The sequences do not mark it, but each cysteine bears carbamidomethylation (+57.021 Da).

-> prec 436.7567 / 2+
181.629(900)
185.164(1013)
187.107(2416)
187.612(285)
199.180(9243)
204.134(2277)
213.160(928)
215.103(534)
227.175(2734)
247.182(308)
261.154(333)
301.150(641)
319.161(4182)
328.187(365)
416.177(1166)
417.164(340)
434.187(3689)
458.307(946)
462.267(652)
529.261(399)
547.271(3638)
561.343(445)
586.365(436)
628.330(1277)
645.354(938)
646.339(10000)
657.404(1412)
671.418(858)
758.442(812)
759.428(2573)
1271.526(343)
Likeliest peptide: IIVLDN[Deamidated]GK (very strong)
Chemical formula: C39H69N9O13
Error: -3.0 ppm
Share of listed intensity explained: 84%
Cleavages seen: 6 of 7
Source protein: Metal resistance protein YCF1 (YCF1, P39109)
Organism: Saccharomyces cerevisiae
Neutral mass: 871.499 Da
Order not shown by the fragments: G7-K8
Assignments: int IV-CO (185.16), y2-NH3 (187.11), a2 (199.18), y2 (204.13), int IV (213.16), b2 (227.18), y3-H2O (301.15), y3 (319.16), int VLD (328.19), y4-H2O (416.18), y4-NH3 (417.16), y4 (434.19), y5-H2O (529.26), y5 (547.27), y6-H2O (628.33), y6 (646.34), y7 (759.43)

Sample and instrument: The specimen is from Saccharomyces cerevisiae. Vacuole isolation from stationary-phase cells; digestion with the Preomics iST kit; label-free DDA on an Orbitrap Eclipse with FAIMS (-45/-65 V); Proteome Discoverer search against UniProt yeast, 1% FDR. Conditions of this sample: strain: BY4741; material: isolated vacuoles; genotype: vps35 deletion; time: stationary phase. Protease for the digest: trypsin. Instrument and fragmentation method: Orbitrap Eclipse, HCD.